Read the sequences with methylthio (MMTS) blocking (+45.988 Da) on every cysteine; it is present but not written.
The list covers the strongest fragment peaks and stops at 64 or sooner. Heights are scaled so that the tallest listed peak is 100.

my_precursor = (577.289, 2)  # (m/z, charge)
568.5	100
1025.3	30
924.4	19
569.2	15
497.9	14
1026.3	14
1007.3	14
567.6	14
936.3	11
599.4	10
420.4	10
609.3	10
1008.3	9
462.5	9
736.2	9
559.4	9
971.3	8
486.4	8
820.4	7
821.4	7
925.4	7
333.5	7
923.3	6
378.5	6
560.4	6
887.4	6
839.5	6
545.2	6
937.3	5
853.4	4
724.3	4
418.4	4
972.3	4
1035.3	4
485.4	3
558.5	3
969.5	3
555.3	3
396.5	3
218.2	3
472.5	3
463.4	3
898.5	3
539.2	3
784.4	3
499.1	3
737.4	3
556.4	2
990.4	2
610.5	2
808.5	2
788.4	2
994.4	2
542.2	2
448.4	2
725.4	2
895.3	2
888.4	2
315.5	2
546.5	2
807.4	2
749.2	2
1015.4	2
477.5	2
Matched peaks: b5 at 545.2; prec-18^2+ at 568.5; y5 at 609.3; y5 13C at 610.5; y6 at 724.3; y6 13C at 725.4; y7 at 853.4; y8 at 924.4; y8 13C at 925.4; b9-17 at 990.4; b9 at 1007.3; b9 13C at 1008.3; y9 at 1025.3; y9 13C at 1026.3
Interpretation: KTAEDYLGEK
P(correct): 99%
Mods: none
Backbone bonds with an ion: 6 of 9
Neutral mass: 1152.563 Da
Order not fixed by the main ion series: Y6-E9

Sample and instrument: Proteolytic enzyme: trypsin. What were the spectra measured on? LTQ Orbitrap Velos. Fragment m/z values are accurate only to about 0.5.